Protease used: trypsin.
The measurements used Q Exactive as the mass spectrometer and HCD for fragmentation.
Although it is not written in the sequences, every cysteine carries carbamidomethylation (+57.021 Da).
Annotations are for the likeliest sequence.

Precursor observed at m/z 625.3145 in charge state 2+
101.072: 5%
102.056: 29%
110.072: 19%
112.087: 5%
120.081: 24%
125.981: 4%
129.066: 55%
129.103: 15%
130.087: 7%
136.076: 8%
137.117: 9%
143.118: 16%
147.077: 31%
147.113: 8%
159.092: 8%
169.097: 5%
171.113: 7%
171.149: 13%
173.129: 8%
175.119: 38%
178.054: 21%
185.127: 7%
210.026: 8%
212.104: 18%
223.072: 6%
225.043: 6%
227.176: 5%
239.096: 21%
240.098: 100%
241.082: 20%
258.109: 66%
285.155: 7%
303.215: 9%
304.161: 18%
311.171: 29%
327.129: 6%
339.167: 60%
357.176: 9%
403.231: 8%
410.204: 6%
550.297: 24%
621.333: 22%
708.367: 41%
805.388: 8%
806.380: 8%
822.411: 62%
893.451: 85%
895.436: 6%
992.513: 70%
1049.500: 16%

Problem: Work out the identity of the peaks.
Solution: 101.072 imm(Q), 102.056 a1, 112.087 imm(R-17), 120.081 imm(F), 143.118 internal VA-28, 171.113 internal VA, 175.119 y1, 240.098 b2-18, 241.082 b2-17, 258.109 b2, 285.155 internal VAN, 304.161 y2, 311.171 y5(2+), 339.167 b3-18, 357.176 b3, 403.231 y3, 410.204 b4-18, 550.297 y4, 621.333 y5, 708.367 y6, 805.388 y7-17, 822.411 y7, 893.451 y8, 992.513 y9

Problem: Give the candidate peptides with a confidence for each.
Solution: EQVANSAFVER, probability 99%

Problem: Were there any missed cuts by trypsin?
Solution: No.

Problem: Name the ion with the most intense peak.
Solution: At m/z 240.098 the ion is b2-18, which denotes the first 2 residues (EQ), charge 1+ after loss of water.